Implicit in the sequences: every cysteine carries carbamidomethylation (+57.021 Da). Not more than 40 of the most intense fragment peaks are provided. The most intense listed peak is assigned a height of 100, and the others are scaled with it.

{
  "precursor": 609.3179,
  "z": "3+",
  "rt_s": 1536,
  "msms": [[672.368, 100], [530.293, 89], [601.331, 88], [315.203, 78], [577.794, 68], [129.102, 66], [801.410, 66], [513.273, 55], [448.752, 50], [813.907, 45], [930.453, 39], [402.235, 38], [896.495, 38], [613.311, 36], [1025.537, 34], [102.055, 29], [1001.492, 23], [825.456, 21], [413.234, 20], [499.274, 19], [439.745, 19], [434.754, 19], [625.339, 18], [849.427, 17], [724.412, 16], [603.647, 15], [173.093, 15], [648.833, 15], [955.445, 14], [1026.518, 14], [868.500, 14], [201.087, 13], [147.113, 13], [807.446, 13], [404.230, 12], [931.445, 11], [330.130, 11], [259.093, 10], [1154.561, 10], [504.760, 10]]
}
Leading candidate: KAPRGDVTAEEAAGASPAK (99%)
Mods: none
Calculated mass: 1824.9330 Da
Taxon: Homo sapiens
Observed mass: 1824.932 Da
Order not fixed by the main ion series: P3-D6, G14-A15, P17-A18
Fragment annotation: 102.055 -> Imm-E, 129.102 -> y1-H2O, 147.113 -> y1, 173.093 -> internal TA, 201.087 -> internal AE, 259.093 -> internal EE, 315.203 -> y3, 330.130 -> internal AEE, 402.235 -> y4, 404.230 -> b8-H2O++, 413.234 -> b8++, 439.745 -> b9-H2O++, 448.752 -> b9++, 504.760 -> b10-NH3++, 513.273 -> b10++, 530.293 -> y6, 577.794 -> b11++, 601.331 -> y7, 603.647 -> parent-NH3+++, 613.311 -> b12++, 625.339 -> b6, 648.833 -> b13++, 672.368 -> y8, 724.412 -> b7, 801.410 -> y9, 807.446 -> b8-H2O, 813.907 -> y17++, 825.456 -> b8, 849.427 -> y18++, 868.500 -> a9, 896.495 -> b9, 930.453 -> y10, 1001.492 -> y11, 1025.537 -> b10

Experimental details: Sampled organism(s): Homo sapiens. Fragmentation was done with HCD.